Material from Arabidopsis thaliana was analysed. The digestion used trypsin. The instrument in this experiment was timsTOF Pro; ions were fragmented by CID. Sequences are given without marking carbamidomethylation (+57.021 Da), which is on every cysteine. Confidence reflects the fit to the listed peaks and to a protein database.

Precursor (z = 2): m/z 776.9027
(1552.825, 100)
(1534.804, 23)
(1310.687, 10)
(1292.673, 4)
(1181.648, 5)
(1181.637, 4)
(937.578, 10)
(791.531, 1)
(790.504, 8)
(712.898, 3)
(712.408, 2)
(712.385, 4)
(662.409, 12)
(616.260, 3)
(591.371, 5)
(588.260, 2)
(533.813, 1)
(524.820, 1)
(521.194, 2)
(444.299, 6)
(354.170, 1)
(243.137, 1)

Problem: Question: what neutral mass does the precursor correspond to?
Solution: The calculation (m/z − 1.00728) × 2 returns 1551.791 Da.

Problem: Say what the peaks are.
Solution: b_2+ at 243.137, b_3-H2O+ at 354.170, y_4+ at 444.299, int. EDEF at 521.194, y_9++ at 533.813, a_5+ at 588.260, y_5+ at 591.371, b_5+ at 616.260, y_6+ at 662.409, y_12++ at 712.385, y_7+ at 790.504, y_8+ at 937.578, y_10+ at 1181.637, y_11-H2O+ at 1292.673, y_11+ at 1310.687, p+ at 1552.825

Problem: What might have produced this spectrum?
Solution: ELEDEFKAFGVLR
How sure: 99%

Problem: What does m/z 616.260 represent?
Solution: m/z 616.260 is b_5+: the first 5 residues (ELEDE), charge 1+.